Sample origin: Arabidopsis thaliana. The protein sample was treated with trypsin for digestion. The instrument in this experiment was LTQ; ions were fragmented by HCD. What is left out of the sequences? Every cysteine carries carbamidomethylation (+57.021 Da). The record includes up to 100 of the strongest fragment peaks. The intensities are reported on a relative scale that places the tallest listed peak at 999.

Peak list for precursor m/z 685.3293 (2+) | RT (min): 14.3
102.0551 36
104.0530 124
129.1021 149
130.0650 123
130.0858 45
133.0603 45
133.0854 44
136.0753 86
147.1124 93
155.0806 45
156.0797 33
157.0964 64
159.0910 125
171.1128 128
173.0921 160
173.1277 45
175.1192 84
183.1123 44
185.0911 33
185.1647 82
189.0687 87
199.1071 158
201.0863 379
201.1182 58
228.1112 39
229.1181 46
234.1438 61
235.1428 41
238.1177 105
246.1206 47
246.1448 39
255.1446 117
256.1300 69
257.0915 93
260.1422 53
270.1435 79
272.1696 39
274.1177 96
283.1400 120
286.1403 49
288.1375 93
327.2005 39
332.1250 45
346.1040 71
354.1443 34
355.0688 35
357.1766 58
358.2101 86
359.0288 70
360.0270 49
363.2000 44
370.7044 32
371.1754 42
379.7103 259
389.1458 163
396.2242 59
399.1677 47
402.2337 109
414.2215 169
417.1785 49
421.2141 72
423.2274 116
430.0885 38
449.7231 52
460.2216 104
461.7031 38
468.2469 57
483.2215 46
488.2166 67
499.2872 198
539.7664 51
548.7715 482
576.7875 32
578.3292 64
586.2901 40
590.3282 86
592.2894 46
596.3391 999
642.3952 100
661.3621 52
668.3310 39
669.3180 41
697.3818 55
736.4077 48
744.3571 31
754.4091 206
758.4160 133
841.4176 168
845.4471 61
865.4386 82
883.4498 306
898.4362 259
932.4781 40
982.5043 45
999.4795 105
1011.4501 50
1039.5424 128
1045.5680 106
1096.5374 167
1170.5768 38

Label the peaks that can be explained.
548.77 -> y11++, 898.44 -> y9, 841.42 -> y8, 1096.54 -> y11, 129.10 -> y1-H2O, 159.09 -> imm(W), 238.12 -> int(PTG-H2O), 999.48 -> y10, 274.12 -> b2, 147.11 -> y1, 358.21 -> y3, 421.21 -> y8++, 256.13 -> int(PTG), 449.72 -> y9++, 539.77 -> y11-H2O++, 286.14 -> int(SPT), 246.12 -> a2, 592.29 -> y12++, 130.09 -> y1-NH3, 371.18 -> b3, 586.29 -> y5, 744.36 -> y7

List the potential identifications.
WSPTGPGTNNPNK
Conf.: 0.99

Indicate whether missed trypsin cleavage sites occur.
Zero.